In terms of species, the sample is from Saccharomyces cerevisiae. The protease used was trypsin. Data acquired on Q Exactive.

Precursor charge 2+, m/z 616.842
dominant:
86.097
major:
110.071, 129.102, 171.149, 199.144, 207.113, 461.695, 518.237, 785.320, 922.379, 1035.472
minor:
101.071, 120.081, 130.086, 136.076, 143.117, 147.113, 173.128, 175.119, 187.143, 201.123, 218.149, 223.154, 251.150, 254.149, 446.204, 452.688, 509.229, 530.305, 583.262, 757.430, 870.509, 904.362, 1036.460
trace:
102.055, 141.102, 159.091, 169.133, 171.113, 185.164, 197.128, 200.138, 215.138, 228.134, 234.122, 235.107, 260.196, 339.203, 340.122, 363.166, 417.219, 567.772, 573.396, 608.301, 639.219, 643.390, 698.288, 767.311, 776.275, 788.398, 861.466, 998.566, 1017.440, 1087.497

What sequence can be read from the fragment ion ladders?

The precursor is at m/z 616.842, its charge is 2+, and its neutral mass is 1231.669 Da.

y series, read from the C-terminus, beginning at water plus a proton (19.018):
y1 175.119: +156.101 = R
y3 417.219: +242.100 = maybe N + Q; order not shown
y4 530.305: +113.086 = L/I
y5 643.390: +113.085 = L/I
y6 757.430: +114.040 = N
y7 870.509: +113.079 = L/I
y8 998.566: +128.057 = Q
Gap from the last y ion to MH+: 234.11 = maybe A + Y, or F + S, or H + P; order not shown

b series, N-terminal end first, starting from the mass of a proton (1.007):
b2 235.107: +234.100 = maybe A + Y, or F + S, or H + P; order not shown
b3 363.166: +128.059 = Q

So far the sequence reads [234.100 Da]QLNLL[242.100 Da]R, with masses in place of the unread parts. Each L may be isoleucine.

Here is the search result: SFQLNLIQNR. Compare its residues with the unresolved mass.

234.100: SF, 234.100 by calculation
242.100: QN, 242.102 by calculation
Its calculated mass is 1231.667 Da, and the precursor gives 1231.669.

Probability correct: 99%
What each peak is: 86.10 is Imm-L/I | 101.07 is Imm-Q | 120.08 is Imm-F | 175.12 is y1 | 207.11 is a2 | 235.11 is b2 | 363.17 is b3 | 417.22 is y3 | 530.31 is y4 | 643.39 is y5 | 757.43 is y6 | 870.51 is y7 | 998.57 is y8